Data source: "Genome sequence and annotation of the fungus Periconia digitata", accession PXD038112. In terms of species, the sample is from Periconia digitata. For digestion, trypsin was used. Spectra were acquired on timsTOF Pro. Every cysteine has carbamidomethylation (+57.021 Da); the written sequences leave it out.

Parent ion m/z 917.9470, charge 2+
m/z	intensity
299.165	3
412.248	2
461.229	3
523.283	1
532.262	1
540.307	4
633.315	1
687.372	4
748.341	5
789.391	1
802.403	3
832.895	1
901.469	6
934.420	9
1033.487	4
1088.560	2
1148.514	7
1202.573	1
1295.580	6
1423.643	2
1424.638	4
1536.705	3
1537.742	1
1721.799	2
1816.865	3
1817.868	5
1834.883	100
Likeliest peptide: LGQIQFDVWDTAGQEK - very high
Calculated mass: 1833.8897 Da
Mass error: -5.6 ppm
Intensity explained: 90%
Bond coverage: 12 of 15
Protein match: GTP-binding nuclear protein (PDIGIT_LOCUS12850, A0A9W4URA1)
Residues: 56-71
Protein's organism: Periconia digitata
Peptide ends: one end was not made by the enzyme
Assignments:
299.165	b3
412.248	b4
461.229	y4
523.283	b5-NH3
532.262	y5
540.307	b5
633.315	y6
687.372	b6
748.341	y7
802.403	b7
832.895	y14++
901.469	b8
934.420	y8
1033.487	y9
1148.514	y10
1202.573	b10
1295.580	y11
1423.643	y12
1721.799	y15
1834.883	precursor